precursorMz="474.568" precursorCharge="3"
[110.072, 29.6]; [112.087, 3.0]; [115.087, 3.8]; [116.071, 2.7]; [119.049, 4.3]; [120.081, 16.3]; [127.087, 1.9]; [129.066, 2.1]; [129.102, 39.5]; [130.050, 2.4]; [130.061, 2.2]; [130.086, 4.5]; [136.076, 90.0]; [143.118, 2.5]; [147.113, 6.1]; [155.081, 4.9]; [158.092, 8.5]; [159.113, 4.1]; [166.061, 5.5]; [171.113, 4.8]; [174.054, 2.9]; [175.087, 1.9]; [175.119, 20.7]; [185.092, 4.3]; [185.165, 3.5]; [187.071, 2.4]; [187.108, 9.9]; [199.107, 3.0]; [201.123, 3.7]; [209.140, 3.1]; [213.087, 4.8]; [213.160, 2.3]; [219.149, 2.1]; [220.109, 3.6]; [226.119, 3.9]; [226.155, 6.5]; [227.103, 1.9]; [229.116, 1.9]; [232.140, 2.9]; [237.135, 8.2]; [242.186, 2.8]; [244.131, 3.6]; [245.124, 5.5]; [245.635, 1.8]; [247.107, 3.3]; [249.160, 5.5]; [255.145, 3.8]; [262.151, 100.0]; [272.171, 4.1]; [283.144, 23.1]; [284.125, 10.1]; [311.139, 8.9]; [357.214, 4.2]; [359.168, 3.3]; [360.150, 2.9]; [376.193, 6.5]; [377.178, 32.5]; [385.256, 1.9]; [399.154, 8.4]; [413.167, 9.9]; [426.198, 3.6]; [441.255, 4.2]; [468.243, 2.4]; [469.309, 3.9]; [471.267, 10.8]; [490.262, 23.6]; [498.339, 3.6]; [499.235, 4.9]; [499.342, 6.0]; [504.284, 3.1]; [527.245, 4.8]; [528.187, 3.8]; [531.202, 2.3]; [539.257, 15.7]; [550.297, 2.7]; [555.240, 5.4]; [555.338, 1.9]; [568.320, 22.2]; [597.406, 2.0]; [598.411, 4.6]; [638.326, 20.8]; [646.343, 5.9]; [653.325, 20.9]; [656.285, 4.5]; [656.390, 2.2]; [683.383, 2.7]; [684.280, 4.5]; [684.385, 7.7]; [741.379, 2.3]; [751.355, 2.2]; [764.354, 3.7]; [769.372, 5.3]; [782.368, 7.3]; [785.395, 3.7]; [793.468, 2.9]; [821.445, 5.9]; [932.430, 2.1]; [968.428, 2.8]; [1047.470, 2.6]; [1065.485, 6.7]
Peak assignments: 175.12 [y1]; 262.15 [y2]; 377.18 [y3]; 490.26 [y4]; 245.64 [y4(2+)]; 653.33 [y5]; 782.37 [y6]; 968.43 [y8]; 1065.49 [y9]; 242.19 [b2]; 357.21 [b3]; 769.37 [b7]; 932.43 [b8]; 158.09 [y1-NH3]; 245.12 [y2-NH3]; 359.17 [y3-H2O]; 360.15 [y3-NH3]; 764.35 [y6-H2O]; 1047.47 [y9-H2O]; 751.36 [b7-H2O]; 741.38 [a7]; 127.09 [internal PG-CO]; 155.08 [internal PG]; 185.09 [internal DP-CO]; 187.07 [internal GE]; 213.09 [internal DP]; 244.13 [internal KD]; 284.13 [internal PGE]; 399.15 [internal DPGE]; 413.17 [internal PGEE]; 112.09 [imm. R-NH3]; 136.08 [imm. Y]
Candidates: {"IKDPGEEYLDSR": "99%"}
Mods: none
Theoretical neutral mass: 1420.6834 Da
Matched intensity: 49%
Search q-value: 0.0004
Precursor neutral mass: 1420.682 Da

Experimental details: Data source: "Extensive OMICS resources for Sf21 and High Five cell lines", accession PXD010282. The study covers Spodoptera frugiperda and Trichoplusia ni. Conditions of this sample: strain: Sf21; material: cells; extract: tryptic peptides, high pH reversed-phase prefractionated; method: MaxQuant Andromeda peak list, HCD FTMS. Enzymatic digestion was performed using trypsin. The peak lists were processed by MaxQuant, which moves fragments of known charge to their 1+ m/z.